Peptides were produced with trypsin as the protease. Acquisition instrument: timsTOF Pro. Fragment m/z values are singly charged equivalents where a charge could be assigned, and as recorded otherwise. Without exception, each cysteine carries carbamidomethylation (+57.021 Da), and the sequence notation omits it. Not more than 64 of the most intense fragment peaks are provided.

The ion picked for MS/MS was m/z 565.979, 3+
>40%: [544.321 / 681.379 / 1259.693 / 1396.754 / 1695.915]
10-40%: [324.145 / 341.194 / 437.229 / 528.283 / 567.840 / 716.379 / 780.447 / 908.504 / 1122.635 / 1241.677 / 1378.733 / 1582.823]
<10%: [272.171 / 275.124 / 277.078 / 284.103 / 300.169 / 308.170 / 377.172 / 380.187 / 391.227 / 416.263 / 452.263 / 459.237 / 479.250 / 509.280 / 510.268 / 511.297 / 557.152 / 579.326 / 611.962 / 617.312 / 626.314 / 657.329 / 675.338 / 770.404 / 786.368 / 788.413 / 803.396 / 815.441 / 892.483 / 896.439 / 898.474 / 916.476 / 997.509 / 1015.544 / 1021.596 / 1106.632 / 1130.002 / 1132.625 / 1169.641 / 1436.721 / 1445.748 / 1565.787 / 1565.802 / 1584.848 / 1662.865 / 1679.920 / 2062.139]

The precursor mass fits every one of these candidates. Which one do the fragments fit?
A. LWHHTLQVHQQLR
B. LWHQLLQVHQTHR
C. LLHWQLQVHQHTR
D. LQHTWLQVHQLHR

A, sequence LWHHTLQVHQQLR.

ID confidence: 99%
Peaks accounted for:
  1695.915 precursor
  1396.754 y11
  1259.693 y10
  544.321 y4
  681.379 y5
  1241.677 y10-H2O
  1378.733 y11-H2O
  1122.635 y9
  780.447 y6
  437.229 b3
  908.504 y7
  528.283 y12+++
  324.145 int(WH)
  1582.823 y12
  341.194 y5++
  1021.596 y8
  788.413 b6
  1015.544 b8
  272.171 a2
  511.297 y8++
  1565.802 y12-NH3
  898.474 b7-H2O
  916.476 b7
  416.263 y3
  770.404 b6-H2O
  300.169 b2
  675.338 b5
  275.124 int(HH)
  657.329 b5-H2O